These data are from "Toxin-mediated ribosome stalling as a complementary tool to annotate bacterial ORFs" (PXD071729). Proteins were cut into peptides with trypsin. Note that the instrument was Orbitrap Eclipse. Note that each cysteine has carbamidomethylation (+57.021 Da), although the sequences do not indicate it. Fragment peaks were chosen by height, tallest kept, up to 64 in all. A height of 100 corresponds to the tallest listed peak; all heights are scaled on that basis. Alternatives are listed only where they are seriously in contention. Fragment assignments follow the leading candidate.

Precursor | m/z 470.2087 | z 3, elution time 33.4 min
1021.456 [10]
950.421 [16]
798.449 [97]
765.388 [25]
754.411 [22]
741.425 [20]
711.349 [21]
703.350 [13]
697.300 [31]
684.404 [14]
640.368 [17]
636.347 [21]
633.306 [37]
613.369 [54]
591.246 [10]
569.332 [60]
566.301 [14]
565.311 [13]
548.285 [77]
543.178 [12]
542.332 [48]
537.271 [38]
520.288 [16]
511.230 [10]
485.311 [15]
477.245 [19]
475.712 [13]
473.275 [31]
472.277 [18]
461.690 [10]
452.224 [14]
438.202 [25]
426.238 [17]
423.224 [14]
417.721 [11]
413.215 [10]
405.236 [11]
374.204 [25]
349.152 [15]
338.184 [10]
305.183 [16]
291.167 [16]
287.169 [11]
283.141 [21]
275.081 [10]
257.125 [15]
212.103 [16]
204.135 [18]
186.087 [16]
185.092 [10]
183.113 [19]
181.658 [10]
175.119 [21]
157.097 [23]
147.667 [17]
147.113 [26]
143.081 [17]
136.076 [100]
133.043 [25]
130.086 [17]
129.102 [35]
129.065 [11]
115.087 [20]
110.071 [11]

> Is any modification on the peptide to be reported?
Nope.

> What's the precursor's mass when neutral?
The calculation (m/z − 1.00728) × 3 returns 1407.604 Da.

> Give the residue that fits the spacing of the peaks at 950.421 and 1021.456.
Here the gap is 71.035, a match for alanine (A) with its residue mass of 71.037.

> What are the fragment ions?
147.11 y1; 204.14 y2; 305.18 y3; 566.30 y5; 703.35 y6; 950.42 y8; 475.71 y8++; 1021.46 y9; 511.23 y9++; 591.25 y10++; 129.10 y1-H2O; 130.09 y1-NH3; 287.17 y3-H2O; 548.29 y5-H2O; 110.07 imm H; 133.04 imm C(cam)

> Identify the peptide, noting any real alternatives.
LNCASCHNFTGK (confident, 99%)
Likely interfering peptide: AAGGAAGPLGAK, 2+, precursor 470.76. Ions: 143.08 b2; 257.13 b4; 485.31 y5; 542.33 y6; 613.37 y7; 684.40 y8; 741.43 y9; 798.45 y10